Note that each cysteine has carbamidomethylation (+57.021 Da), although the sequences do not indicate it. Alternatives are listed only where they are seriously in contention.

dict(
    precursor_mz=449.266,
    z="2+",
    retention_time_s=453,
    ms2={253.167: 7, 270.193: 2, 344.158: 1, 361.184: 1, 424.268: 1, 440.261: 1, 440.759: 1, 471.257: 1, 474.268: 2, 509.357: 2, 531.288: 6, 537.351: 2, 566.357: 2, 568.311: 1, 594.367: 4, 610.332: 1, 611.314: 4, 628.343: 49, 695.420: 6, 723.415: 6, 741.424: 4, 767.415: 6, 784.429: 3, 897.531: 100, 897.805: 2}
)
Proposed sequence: LRPGLGER [firm]
Order not shown by the fragments: L1-R2
Explained peaks:
253.167: b2-NH3
270.193: b2
344.158: y3-NH3
361.184: y3
424.268: b4
440.261: prec-H2O++
440.759: prec-NH3++
474.268: y4
509.357: a5
531.288: y5
537.351: b5
594.367: b6
610.332: y6-H2O
611.314: y6-NH3
628.343: y6
695.420: a7
723.415: b7
767.415: y7-NH3
897.531: prec

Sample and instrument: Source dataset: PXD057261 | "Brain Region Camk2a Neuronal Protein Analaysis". The material is from Mus musculus. Conditions of this sample: extract: BONCAT-labelled protein enrichment (DBCO beads). The proteins had been digested by trypsin. MS instrument: timsTOF Pro.